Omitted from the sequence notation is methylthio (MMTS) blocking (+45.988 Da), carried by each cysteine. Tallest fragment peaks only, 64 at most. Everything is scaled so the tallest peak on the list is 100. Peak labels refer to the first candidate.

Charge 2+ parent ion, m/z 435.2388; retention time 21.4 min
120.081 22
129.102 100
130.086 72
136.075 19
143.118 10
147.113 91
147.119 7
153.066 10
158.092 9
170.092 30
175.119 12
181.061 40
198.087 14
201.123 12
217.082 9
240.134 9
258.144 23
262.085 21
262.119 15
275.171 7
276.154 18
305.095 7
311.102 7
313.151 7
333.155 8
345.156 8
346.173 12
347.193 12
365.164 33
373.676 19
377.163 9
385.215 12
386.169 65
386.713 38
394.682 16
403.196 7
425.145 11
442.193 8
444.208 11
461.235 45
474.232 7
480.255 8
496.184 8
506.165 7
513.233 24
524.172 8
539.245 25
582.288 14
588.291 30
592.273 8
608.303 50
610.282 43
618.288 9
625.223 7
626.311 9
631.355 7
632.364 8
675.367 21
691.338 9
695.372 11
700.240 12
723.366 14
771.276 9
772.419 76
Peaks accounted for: 147.113 y1; 675.367 y6; 772.419 y7; 386.713 y7++; 539.245 b5; 610.282 b6; 723.366 b7; 129.102 y1-H2O; 130.086 y1-NH3; 592.273 b6-H2O; 582.288 a6; 695.372 a7; 313.151 int PSQ; 442.193 int PSQE; 513.233 int PSQEA; 626.311 int PSQEAI
Proposed peptides:
#1 PPSQEAIK (high, 98%)
PTMs: none; Chemical formula: C38H64N10O13; Theoretical neutral mass: 868.4654 Da; Error: -2.7 ppm; Explained intensity: 43%; Backbone bonds with an ion: 5 of 7; Order not shown by the fragments: S3-E5

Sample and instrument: Organism: Marchantia polymorpha. Peptides were generated by digestion with trypsin. Spectra were recorded on Orbitrap Exploris 480 using HCD fragmentation.